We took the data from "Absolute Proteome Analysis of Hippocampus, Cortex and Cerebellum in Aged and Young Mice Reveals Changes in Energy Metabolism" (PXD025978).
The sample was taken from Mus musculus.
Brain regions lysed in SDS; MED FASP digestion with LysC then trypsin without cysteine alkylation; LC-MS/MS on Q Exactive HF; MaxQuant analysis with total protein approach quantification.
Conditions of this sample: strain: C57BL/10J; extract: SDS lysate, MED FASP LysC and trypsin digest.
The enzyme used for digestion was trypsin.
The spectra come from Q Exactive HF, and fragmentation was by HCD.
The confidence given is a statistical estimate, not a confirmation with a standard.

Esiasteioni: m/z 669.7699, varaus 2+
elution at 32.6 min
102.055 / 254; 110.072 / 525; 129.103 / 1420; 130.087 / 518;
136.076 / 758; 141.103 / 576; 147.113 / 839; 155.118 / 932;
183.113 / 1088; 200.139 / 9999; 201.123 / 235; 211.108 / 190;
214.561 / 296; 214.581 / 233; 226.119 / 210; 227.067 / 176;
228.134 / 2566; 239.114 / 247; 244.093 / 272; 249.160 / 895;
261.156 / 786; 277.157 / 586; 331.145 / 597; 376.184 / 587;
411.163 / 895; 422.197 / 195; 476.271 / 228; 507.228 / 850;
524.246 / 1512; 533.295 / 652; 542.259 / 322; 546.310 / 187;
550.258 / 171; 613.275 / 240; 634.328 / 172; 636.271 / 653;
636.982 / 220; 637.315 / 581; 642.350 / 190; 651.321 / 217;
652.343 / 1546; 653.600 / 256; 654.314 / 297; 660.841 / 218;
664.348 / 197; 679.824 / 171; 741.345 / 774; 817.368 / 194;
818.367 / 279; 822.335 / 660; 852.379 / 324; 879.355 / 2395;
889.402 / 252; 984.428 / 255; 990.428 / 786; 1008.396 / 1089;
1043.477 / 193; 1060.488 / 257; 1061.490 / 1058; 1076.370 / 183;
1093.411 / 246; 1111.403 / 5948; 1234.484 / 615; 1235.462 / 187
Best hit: NICEGGEEMDNK (prob. 99%)
Calculated mass: 1337.5228 Da
Precursor mass error: +1.9 ppm
Matched intensity: 59%
Cleavages seen: 9 of 11
Source protein: DNA-directed RNA polymerase II subunit RPB1 (Polr2a, P08775)
Protein positions: 152-163
Species: Mus musculus
Observed mass: 1337.525 Da
Order taken from the database: N1-I2, G6-E7
Fragment annotation: 147.113 -> y1, 261.156 -> y2, 376.184 -> y3, 507.228 -> y4, 636.271 -> y5, 822.335 -> y7, 879.355 -> y8, 1008.396 -> y9, 1111.403 -> y10, 228.134 -> b2, 331.145 -> b3, 129.103 -> y1-H2O, 130.087 -> y1-NH3, 1093.411 -> y10-H2O, 211.108 -> b2-NH3, 200.139 -> a2, 244.093 -> internal EGG, 102.055 -> E immonium